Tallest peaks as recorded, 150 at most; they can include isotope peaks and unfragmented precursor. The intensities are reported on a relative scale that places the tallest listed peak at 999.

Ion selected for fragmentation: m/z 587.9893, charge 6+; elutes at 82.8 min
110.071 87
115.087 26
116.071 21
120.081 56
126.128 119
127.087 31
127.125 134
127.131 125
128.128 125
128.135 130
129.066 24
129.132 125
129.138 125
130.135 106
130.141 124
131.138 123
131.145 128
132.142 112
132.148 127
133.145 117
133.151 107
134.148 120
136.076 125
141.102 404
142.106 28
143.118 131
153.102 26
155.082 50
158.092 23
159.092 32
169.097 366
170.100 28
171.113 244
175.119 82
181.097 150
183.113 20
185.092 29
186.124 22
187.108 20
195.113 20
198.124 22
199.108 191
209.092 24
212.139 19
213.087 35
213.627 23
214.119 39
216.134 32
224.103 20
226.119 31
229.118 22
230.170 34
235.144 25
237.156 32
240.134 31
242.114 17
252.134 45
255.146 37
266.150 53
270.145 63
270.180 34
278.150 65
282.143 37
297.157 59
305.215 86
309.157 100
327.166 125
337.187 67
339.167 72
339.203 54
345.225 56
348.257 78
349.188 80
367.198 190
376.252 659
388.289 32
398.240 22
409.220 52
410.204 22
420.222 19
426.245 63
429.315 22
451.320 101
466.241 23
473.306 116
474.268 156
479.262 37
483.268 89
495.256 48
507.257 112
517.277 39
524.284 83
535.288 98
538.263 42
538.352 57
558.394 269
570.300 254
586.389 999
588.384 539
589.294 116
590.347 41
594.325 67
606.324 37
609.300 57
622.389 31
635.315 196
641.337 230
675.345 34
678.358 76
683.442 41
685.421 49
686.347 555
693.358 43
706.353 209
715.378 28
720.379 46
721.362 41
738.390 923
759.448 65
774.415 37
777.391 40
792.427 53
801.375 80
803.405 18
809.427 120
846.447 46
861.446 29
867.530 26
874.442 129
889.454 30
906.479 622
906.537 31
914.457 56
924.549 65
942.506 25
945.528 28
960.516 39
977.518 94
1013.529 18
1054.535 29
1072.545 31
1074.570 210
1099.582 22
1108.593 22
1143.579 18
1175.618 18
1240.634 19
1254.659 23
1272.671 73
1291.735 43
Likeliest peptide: [+304.2071]-APLPPSGPAQAPAPTPAPTQVPTPAPAPASGPGPR
Conf.: confident, 99%
Modified residues: a TMTpro tag on the N-terminus | Molecular formula: C153[13C]7H253N41[15N]2O46 | Theoretical neutral mass: 3521.8955 Da | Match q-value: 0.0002
What each peak is: 126.128 [reporter], 127.087 [internal-GP-CO], 127.125 [reporter], 127.131 [reporter], 128.128 [reporter], 128.135 [reporter], 129.132 [reporter], 129.138 [reporter], 130.135 [reporter], 130.141 [reporter], 131.138 [reporter], 131.145 [reporter], 132.142 [reporter], 132.148 [reporter], 133.145 [reporter], 133.151 [reporter], 134.148 [reporter], 141.102 [internal-PA-CO], 142.106 [internal-PA-CO 13C], 155.082 [internal-GP], 158.092 [y1-NH3], 169.097 [internal-PA], 170.100 [internal-PA 13C], 171.113 [internal-PT-CO], 175.119 [y1], 181.097 [internal-PT-H2O], 185.092 [internal-PS], 195.113 [internal-PP], 199.108 [internal-PT], 213.627 [y4^2], 224.103 [internal-PSG-H2O], 226.119 [internal-GPA], 240.134 [internal-APA], 242.114 [internal-PSG], 252.134 [internal-PGP], 255.146 [y2-NH3], 266.150 [internal-PAP], 270.145 [internal-APT], 282.143 [internal-PPS], 297.157 [internal-PAQ], 305.215 [whole tag], 309.157 [internal-GPGP], 327.166 [internal-PTQ], 337.187 [internal-APAP], 339.167 [internal-PPSG], 348.257 [a1], 367.198 [internal-PAPT], 376.252 [b1], 409.220 [y4-NH3], 410.204 [internal-PSGPA], 426.245 [y4], 466.241 [y5-NH3], 473.306 [b2], 483.268 [y5], 495.256 [internal-PAPTQ], 507.257 [internal-PPSGPA], 535.288 [internal-PAPTPA], 538.263 [internal-PSGPAQ], 558.394 [a3], 570.300 [y6], 586.389 [b3], 594.325 [internal-PAPTQV], 641.337 [y7], 683.442 [b4], 720.379 [y8-H2O], 721.362 [y8-NH3], 738.390 [y8], 809.427 [y9], 867.530 [b6], 889.454 [y10-NH3], 906.479 [y10], 906.537 [b7-H2O], 924.549 [b7], 977.518 [y11], 1074.570 [y12], 1175.618 [y13], 1254.659 [y14-H2O], 1272.671 [y14], 1291.735 [b11]

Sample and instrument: The sample was taken from Rattus norvegicus. Sample details: material: hippocampus; time: young adult (8 weeks old at start); tmt mix: ethanol gavage and water gavage rats; fraction: 3. The digest was prepared with trypsin. Instrument: Q Exactive HF.